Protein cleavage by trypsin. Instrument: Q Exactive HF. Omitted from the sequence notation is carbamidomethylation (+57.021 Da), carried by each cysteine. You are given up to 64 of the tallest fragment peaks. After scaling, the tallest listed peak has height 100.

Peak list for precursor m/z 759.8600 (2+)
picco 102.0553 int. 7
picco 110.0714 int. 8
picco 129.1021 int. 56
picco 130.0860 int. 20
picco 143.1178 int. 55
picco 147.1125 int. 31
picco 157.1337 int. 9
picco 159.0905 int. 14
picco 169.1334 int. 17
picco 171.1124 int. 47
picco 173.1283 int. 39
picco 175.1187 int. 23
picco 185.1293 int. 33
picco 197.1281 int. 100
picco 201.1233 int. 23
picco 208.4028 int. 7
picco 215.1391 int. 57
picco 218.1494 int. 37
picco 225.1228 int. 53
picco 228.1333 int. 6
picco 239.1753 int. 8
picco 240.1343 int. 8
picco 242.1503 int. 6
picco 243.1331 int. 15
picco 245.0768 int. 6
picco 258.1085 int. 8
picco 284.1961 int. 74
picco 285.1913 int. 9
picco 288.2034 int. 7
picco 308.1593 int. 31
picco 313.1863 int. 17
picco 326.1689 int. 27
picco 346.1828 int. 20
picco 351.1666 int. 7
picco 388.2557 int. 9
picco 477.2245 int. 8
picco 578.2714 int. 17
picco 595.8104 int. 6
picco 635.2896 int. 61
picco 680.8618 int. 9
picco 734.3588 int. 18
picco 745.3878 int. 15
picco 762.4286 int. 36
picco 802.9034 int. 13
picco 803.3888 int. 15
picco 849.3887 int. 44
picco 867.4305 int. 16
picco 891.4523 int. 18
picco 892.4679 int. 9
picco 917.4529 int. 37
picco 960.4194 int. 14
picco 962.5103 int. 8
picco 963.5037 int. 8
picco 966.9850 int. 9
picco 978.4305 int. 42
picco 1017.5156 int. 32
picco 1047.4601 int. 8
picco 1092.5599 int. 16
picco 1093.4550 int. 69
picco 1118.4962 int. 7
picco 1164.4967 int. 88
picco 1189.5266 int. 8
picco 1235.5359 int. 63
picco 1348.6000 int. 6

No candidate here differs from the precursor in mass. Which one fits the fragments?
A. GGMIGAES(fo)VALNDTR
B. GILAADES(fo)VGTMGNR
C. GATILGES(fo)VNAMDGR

Chosen: B (GILAADES(fo)VGTMGNR). Number of matched b and y ions: 1 for A, 14 for B and 1 for C.

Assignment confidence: probable, 90%
What each peak is: 102.06 [E immonium]; 143.12 [a2]; 157.13 [int LA-CO]; 171.11 [b2]; 175.12 [y1]; 185.13 [int LA]; 245.08 [int DE]; 258.11 [int AAD]; 284.20 [b3]; 346.18 [y3]; 477.22 [y4]; 578.27 [y5]; 635.29 [y6]; 734.36 [y7]; 849.39 [y8]; 960.42 [y9-H2O]; 978.43 [y9]; 1093.46 [y10]; 1164.50 [y11]; 1235.54 [y12]; 1348.60 [y13]